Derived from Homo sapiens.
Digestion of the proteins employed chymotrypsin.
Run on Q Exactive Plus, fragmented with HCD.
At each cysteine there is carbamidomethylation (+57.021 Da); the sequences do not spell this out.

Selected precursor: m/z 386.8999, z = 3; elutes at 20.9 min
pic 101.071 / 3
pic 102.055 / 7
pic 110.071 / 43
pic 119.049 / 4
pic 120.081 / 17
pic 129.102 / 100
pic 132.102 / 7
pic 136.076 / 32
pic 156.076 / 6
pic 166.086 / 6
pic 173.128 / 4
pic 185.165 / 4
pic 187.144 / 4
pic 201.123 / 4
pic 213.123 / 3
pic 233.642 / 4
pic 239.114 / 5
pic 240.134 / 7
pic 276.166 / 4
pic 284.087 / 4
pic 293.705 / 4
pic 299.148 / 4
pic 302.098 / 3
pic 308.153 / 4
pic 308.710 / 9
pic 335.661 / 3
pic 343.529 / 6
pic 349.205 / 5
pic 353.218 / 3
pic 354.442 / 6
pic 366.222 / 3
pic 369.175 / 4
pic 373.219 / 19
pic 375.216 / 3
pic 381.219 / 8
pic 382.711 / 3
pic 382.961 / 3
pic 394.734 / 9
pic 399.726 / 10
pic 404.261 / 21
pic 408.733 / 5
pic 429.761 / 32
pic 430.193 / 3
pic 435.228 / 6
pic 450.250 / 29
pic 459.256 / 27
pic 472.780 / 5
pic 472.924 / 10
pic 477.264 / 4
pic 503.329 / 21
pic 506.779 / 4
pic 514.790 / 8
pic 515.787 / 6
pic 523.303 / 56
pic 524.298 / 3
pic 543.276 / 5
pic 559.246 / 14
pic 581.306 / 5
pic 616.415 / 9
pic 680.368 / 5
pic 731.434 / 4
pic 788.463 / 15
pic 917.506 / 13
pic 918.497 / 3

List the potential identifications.
IKEGDIVKRT
Confidence in the match: firm
Other contenders: nothing close

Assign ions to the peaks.
276.166  y2
404.261  y3
503.329  y4
616.415  y5
308.710  y5^2
731.434  y6
366.222  y6^2
788.463  y7
394.734  y7^2
917.506  y8
459.256  y8^2
523.303  y9^2
349.205  y9^3
543.276  b5
102.055  y1-H2O
450.250  y8-H2O^2
514.790  y9-NH3^2
353.218  b3-H2O
381.219  parent-NH3^3
284.087  EGD-H2O internal
302.098  EGD internal
430.193  KEGD internal